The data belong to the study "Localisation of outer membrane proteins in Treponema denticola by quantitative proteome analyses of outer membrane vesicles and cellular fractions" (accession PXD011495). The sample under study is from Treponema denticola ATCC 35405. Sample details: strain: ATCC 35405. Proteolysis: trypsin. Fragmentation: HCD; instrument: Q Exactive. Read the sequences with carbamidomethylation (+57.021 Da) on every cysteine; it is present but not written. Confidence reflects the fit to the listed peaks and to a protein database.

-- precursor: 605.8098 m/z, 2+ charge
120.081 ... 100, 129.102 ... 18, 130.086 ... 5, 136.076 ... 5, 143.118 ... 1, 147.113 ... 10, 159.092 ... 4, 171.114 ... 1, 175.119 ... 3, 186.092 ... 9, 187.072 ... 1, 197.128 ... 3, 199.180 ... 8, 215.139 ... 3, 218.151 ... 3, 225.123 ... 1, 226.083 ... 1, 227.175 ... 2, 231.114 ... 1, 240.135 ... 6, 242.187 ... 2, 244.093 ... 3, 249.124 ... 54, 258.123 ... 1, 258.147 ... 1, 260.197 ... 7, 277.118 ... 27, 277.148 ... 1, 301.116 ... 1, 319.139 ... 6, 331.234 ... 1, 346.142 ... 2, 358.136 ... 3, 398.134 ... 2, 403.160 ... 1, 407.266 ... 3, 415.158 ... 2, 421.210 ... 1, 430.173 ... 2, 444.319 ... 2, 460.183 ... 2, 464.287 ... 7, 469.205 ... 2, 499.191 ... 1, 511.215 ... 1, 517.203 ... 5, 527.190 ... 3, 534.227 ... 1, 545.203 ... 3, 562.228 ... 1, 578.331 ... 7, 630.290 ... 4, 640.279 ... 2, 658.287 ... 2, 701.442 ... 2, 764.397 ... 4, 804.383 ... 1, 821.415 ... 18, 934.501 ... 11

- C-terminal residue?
  Residue: lysine (K).

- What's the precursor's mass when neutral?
  Computed: 1209.605 Da. Method: (m/z − 1.00728) × 2.

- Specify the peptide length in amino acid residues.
  The peptide is 11 residues long.

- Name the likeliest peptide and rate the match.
  FELGGENGFLK
Estimated confidence: 0.99

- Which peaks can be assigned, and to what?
  y1: 147.113
y2: 260.197
y3: 407.266
y4: 464.287
y5: 578.331
y7: 764.397
y8: 821.415
y9: 934.501
b2: 277.118
y1-H2O: 129.102
y1-NH3: 130.086
y2-H2O: 242.187
y8-NH3: 804.383
a2: 249.124
int(LG-CO): 143.118
int(LG): 171.114
int(GE): 187.072
int(EN-H2O): 226.083
int(EN): 244.093
int(GEN): 301.116
int(NGF): 319.139
int(GGEN): 358.136
imm(F): 120.081

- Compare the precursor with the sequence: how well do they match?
  We calculate m/z 605.8088, so the error is +1.7 ppm.